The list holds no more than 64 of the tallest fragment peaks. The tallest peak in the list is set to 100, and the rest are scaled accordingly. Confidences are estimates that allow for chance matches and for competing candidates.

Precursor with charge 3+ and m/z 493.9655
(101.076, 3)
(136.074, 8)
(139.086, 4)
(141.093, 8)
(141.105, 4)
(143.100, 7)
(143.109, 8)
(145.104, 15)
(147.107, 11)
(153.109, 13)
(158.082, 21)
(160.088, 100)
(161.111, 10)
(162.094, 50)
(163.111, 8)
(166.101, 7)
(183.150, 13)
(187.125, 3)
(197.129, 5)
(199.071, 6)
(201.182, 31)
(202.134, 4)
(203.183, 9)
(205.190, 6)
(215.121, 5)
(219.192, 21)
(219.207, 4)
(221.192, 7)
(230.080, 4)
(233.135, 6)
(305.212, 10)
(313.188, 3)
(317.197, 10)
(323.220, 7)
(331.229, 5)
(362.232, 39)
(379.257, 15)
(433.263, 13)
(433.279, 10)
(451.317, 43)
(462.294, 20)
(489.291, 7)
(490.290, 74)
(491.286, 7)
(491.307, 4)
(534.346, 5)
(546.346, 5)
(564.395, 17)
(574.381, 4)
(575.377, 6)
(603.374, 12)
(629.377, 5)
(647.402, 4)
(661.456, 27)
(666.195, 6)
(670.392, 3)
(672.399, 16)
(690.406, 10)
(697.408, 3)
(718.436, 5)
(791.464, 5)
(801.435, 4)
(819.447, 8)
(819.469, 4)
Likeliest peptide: [iTRAQ8plex]-GQISEPLK[iTRAQ8plex] (secure)
Elemental formula: C52[13C]14H114N16[15N]2O19
Calculated mass: 1478.8918 Da
Matched intensity: 36%
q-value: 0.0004
From protein: Hexokinase-1 (Hk1, P17710)
Location: 826-833
Protein's organism: Mus musculus
Order taken from the database: none
Fragment ions: y1 = 451.317, y2 = 564.395, y3 = 661.456, y3²⁺ = 331.229, b1 = 362.232, b2 = 490.290, b3 = 603.374, b4 = 690.406, b5 = 819.447, b4-H2O = 672.399, b5-H2O = 801.435, a2 = 462.294, a3 = 575.377, whole tag = 305.212

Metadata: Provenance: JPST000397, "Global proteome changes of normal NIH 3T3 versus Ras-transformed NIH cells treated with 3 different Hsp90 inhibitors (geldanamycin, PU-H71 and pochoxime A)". In terms of species, the sample is from Mus musculus. Conditions of this sample: material: cultured fibroblast cells; time: 24 h treatment; medium: DMEM with 10% fetal bovine serum; mixed in run: normal NIH-3T3 and Ras-transformed NIH-3T3 cells treated with vehicle (DMSO), geldanamycin, PU-H71 or pochoxime A. Proteins were digested with trypsin. Instrument: TripleTOF 5600.